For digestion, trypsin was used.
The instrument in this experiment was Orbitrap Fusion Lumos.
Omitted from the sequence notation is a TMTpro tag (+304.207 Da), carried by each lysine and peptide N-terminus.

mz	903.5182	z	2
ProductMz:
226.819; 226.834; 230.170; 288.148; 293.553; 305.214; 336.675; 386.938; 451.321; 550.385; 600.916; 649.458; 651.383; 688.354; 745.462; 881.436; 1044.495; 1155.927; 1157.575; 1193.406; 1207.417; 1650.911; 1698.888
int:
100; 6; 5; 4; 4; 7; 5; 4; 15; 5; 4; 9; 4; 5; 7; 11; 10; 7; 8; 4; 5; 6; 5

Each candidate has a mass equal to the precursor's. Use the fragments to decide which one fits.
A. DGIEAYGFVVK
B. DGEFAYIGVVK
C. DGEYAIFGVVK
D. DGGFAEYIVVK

DGGFAEYIVVK, listed as D. Matches among the b and y ions: 4 for A, 4 for B, 4 for C and 6 for D.

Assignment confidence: secure, 99%
Matched peaks:
451.321 y1 +K
550.385 y2 +V
649.458 y3 +V
881.436 b6
1044.495 b7 +Y
1157.575 b8 +I
305.214 whole tag